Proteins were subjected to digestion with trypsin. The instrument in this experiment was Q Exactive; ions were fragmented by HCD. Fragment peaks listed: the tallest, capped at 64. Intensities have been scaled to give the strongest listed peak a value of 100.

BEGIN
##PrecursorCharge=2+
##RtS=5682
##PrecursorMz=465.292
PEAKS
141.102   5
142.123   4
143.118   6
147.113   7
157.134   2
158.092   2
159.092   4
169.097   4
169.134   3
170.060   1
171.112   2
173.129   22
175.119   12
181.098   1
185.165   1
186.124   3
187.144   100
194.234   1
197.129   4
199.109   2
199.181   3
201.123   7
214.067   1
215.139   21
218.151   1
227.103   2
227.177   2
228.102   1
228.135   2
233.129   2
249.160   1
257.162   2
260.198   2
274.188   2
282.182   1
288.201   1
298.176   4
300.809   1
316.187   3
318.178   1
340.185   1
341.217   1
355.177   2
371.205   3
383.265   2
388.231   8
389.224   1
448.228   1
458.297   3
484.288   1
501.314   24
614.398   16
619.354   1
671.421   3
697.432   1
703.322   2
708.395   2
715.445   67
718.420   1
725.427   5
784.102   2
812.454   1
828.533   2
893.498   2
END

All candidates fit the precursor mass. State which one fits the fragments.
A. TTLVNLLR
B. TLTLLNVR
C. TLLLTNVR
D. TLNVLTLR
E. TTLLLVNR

Candidate B, TLTLLNVR. For the b and y ions, the match counts are 5 for A, 9 for B, 6 for C, 5 for D and 6 for E.

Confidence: near certain
Fragment assignments:
- y1-NH3, 158.092
- y1, 175.119
- a2, 187.144
- b2-H2O, 197.129
- int(LL-CO), 199.181
- b2, 215.139
- int(LL), 227.177
- int(LN), 228.135
- y2-NH3, 257.162
- y2, 274.188
- b3-H2O, 298.176
- b3, 316.187
- int(LLN), 341.217
- y3-NH3, 371.205
- y3, 388.231
- y4-NH3, 484.288
- y4, 501.314
- y5, 614.398
- y6-H2O, 697.432
- y6, 715.445
- y7, 828.533